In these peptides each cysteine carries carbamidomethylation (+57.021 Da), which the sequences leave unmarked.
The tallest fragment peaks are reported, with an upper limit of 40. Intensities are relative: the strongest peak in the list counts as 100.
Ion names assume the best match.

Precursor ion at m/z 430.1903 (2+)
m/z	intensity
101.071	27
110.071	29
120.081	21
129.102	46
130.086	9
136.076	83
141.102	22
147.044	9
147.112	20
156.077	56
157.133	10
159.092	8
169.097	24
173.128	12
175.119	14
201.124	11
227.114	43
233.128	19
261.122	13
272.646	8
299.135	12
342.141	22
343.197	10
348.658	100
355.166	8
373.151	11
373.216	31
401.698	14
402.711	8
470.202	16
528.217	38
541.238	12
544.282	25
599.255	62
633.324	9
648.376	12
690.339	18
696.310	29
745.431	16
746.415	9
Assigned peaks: 156.077 y1 +H, 227.114 y2 +A, 342.141 y3 +D, 528.217 y4 +W, 599.255 y5 +A, 696.310 y6 +P, 348.658 y6^2, 261.122 b2 +YP, 233.128 a2, 141.102 int PA-CO, 169.097 int PA, 373.151 int AWD, 470.202 int PAWD, 541.238 int PAWDA, 110.071 immonium H, 136.076 immonium Y, 159.092 immonium W
Top hit: YPAWDAH
Chance of being right: 0.99
PTMs: none; Calculated mass: 858.3661 Da; Mass error: -0.0 ppm; Matched intensity: 62%; Bonds covered: 6 of 6; Cleavage: one end was not made by the enzyme; Residues the ladder does not order: none

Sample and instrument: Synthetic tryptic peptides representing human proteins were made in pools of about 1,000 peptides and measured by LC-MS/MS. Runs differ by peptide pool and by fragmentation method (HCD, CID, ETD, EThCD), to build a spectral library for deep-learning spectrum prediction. Acquisition: HCD on Orbitrap Fusion ETD. No biological sample was used; the peptides were synthesised.